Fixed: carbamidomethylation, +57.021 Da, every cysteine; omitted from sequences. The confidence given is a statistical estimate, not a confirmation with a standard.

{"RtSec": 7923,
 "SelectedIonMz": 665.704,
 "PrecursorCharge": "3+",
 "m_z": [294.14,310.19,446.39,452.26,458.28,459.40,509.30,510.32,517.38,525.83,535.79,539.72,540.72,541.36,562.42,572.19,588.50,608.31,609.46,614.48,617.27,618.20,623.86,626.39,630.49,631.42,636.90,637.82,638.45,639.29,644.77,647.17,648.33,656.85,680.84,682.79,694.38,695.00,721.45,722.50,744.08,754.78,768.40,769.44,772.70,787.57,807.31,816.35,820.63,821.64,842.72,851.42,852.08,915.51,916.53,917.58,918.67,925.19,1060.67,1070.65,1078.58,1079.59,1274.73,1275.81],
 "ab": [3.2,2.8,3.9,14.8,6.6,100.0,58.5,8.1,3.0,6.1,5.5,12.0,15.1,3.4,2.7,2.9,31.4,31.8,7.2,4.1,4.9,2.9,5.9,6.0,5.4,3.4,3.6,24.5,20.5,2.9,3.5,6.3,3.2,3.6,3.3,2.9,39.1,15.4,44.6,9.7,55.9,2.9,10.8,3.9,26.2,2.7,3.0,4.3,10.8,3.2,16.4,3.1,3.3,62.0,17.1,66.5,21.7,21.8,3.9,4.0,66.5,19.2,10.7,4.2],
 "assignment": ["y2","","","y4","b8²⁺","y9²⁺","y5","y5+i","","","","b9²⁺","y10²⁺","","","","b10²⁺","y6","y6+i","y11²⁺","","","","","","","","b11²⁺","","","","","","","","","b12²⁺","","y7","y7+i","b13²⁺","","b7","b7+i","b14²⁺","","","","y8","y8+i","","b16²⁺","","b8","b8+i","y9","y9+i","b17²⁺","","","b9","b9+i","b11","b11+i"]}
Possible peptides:
1) (+26.02)-KGTLNVEFYPVLVGSAFK - 0.70

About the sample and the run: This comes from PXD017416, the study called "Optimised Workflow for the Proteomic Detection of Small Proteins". Species: Bacillus subtilis subsp. subtilis str. 168. Sample details: strain: 168 trp+; material: cells; extract: trypsin digest; method: LTQ Orbitrap Elite, CID. Proteolysis was carried out with trypsin. Fragmentation by CID. Expect fragment mass errors of up to 0.5 m/z.